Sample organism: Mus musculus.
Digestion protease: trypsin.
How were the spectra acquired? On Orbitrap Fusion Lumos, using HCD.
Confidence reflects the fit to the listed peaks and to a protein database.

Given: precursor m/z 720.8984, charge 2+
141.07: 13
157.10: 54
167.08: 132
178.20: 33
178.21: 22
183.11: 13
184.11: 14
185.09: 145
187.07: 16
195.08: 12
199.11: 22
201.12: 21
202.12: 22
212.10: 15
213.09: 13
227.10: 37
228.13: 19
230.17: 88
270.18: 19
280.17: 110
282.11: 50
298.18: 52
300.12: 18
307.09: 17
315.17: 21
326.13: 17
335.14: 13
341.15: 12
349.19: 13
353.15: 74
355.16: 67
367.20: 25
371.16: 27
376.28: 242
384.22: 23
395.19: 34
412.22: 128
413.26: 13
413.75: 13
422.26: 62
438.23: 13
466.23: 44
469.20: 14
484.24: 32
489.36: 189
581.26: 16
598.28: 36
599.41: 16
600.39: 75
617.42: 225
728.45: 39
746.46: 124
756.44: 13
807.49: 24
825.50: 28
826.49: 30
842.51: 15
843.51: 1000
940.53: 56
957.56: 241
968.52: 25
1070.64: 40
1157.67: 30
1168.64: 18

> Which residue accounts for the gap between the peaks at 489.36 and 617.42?
A difference of 128.06 is observed; it matches glutamine (Q), residue mass 128.06.

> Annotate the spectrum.
843.51 [y5]; 376.28 [y1]; 957.56 [y6]; 617.42 [y3]; 489.36 [y2]; 185.09 [PS internal]; 167.08 [PS-H2O internal]; 412.22 [PSLN internal]; 746.46 [y4]; 280.17 [PSL-H2O internal]; 230.17 [whole tag]; 600.39 [y3-NH3]; 353.15 [b4-H2O]; 355.16 [PEQ internal]; 422.26 [y5^2]; 940.53 [y6-NH3]; 157.10 [PS-CO internal]; 298.18 [PSL internal]; 282.11 [DPS-H2O internal]; 466.23 [b5-H2O]; 1070.64 [y7]; 728.45 [y4-H2O]; 227.10 [PE internal]; 598.28 [b6]; 484.24 [b5]; 1157.67 [y8]; 826.49 [y5-NH3]; 825.50 [y5-H2O]; 371.16 [b4]; 199.11 [PE-CO internal]; 315.17 [SLN internal]; 201.12 [SL internal]; 228.13 [LN internal]; 300.12 [DPS internal]; 581.26 [b6-NH3]; 599.41 [y3-H2O]; 187.07 [b2]; 212.10 [NP internal]; 184.11 [NP-CO internal]; 469.20 [NPEQ internal]; 413.75 [y5-NH3^2]; 213.09 [DP internal]; 413.26 [y5-H2O^2]; 183.11 [SL-H2O internal]; 341.15 [NPE internal]

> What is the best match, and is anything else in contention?
1) ADPSLNPEQLK(+229.16) 99%